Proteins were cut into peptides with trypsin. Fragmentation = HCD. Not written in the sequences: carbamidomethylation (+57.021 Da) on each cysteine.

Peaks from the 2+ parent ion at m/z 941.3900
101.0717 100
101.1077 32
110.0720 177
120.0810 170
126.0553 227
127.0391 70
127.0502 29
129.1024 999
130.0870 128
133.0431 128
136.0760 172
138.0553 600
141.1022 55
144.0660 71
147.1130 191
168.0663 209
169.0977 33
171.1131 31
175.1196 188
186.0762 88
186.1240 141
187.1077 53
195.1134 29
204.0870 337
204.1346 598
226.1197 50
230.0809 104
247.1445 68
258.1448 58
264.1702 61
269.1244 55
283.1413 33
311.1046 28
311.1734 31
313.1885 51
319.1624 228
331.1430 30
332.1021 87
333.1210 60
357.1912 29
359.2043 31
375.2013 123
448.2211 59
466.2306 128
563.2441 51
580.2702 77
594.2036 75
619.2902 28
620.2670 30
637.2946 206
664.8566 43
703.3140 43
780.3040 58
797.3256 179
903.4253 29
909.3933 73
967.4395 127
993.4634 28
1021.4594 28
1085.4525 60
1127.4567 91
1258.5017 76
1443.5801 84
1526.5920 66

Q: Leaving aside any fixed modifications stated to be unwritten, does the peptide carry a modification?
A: Yes, modified as follows: oxidation on M3.

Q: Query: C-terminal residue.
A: K (lysine).

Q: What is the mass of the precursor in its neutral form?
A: That works out to 1880.765 Da: (m/z − 1.00728) × 2.

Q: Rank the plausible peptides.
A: KYM(ox)GQMCGLCGNFDGK (almost certain)

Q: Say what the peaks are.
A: 147.1130: y1, 204.1346: y2, 319.1624: y3, 466.2306: y4, 580.2702: y5, 637.2946: y6, 797.3256: y7, 967.4395: y9, 1127.4567: y10, 1258.5017: y11, 1443.5801: y13, 1085.4525: b9, 129.1024: y1-H2O, 130.0870: y1-NH3, 186.1240: y2-H2O, 187.1077: y2-NH3, 448.2211: y4-H2O, 563.2441: y5-NH3, 619.2902: y6-H2O, 620.2670: y6-NH3, 780.3040: y7-NH3, 375.2013: b3-CH4SO, 1021.4594: b9-CH4SO, 101.1077: a1, 264.1702: a2, 909.3933: precursor-CH4SO++, 331.1430: int(CGL), 332.1021: int(CGN), 333.1210: int(M(ox)GQ), 101.0717: imm Q, 120.0810: imm F, 133.0431: imm C(cam), 136.0760: imm Y